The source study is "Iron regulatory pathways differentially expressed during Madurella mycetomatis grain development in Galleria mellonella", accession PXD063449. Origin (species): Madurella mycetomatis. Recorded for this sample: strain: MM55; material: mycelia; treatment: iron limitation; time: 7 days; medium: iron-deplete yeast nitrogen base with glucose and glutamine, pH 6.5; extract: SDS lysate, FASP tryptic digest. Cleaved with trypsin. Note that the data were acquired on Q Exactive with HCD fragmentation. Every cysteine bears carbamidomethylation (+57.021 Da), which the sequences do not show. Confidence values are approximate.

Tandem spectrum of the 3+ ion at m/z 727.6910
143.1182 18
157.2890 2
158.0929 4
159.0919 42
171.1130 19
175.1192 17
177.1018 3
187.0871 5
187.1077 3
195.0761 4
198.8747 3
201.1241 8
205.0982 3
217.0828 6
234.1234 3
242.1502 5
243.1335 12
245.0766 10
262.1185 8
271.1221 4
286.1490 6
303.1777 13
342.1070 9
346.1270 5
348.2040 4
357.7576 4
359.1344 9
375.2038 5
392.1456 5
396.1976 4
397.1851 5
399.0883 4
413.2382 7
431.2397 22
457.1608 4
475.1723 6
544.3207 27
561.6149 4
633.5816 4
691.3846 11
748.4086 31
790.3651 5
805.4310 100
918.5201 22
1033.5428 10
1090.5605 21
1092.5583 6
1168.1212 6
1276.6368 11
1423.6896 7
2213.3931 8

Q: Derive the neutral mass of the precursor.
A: 2180.051 Da, calculated as (m/z − 1.00728) × 3.

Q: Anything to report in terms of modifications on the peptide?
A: No, there is none to report.

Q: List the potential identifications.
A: AVLETDEFWGDLGGFLQQR (prob. 0.99)

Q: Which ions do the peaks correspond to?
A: 805.4310: y(7); 159.0919: imm(W); 748.4086: y(6); 544.3207: y(4); 918.5201: y(8); 431.2397: y(3); 1090.5605: y(10); 171.1130: b(2); 143.1182: a(2); 175.1192: y(1); 303.1777: y(2); 243.1335: internal LE; 691.3846: y(5); 1276.6368: y(11); 245.0766: internal DE; 1033.5428: y(9); 359.1344: internal WGD; 262.1185: internal GGF; 413.2382: b(4); 286.1490: y(2)-NH3; 217.0828: internal TD; 242.1502: internal LQ; 392.1456: internal DEF; 346.1270: internal ETD; 375.2038: internal LGGF; 158.0929: y(1)-NH3; 205.0982: internal GF; 177.1018: internal GF-CO

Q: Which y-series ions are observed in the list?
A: y1, y2, y3, y4, y5, y6, y7, y8, y9, y10 and y11.

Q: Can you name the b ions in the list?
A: b2 and b4.